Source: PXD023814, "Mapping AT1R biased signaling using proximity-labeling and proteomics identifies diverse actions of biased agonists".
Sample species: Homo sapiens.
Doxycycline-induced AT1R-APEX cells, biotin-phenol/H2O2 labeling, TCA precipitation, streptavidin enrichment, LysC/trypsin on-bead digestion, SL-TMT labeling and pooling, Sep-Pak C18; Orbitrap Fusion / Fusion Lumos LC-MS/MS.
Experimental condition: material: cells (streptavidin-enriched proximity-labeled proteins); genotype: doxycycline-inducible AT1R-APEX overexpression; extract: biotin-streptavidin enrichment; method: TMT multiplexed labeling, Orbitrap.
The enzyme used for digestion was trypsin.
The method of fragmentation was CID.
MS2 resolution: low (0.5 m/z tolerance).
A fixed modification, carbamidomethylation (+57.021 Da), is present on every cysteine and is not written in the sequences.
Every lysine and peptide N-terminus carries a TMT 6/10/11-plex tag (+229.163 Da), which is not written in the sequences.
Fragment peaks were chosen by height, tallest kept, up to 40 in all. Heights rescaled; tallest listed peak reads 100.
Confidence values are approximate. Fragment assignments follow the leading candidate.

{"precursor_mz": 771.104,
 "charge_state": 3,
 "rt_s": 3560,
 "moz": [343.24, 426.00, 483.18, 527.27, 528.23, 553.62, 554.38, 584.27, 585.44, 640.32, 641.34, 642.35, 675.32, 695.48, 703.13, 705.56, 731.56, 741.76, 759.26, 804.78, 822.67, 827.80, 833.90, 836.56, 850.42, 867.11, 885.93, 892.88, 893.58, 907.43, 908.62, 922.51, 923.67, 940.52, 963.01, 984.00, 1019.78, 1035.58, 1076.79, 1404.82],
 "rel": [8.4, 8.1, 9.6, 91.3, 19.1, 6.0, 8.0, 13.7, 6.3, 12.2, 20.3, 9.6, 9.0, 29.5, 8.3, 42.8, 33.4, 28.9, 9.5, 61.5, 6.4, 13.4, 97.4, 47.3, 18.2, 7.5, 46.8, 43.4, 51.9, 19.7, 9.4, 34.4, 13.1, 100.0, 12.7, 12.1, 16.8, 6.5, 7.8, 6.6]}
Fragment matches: 527.27 (y(5)), 640.32 (y(6) +L), 850.42 (y(8) +PL), 426.00 (y(8)^2), 907.43 (y(9) +G), 1035.58 (y(10) +Q), 553.62 (y(11)^2 +A), 695.48 (y(14)^2 +PGE), 584.27 (b(3) +LQI), 641.34 (b(4) +G), 922.51 (b(7) +PPS), 1404.82 (b(12)), 703.13 (b(12)^2), 731.56 (b(13)^2 +G), 836.56 (b(15)^2 +PL), 892.88 (b(16)^2 +L), 343.24 (y(3) or b(1)), 528.23 (y(5) M+1), 585.44 (b(3) M+1), 642.35 (b(4) M+1), 908.62 (y(9) M+1), 923.67 (b(7) M+1)
Ranking:
1. LQIGPPSPGEAQGPLLPSPAR - near certain
Modified residues: only the fixed ones; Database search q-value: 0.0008; Protein: Nck-associated protein 5-like (NCKAP5L, Q9HCH0); Location: 434-454; Protein's organism: Homo sapiens; Observed mass: 2310.290 Da; Order not shown by the fragments: L1-I3, P5-S7, P8-E10, P14-L15, P17-R21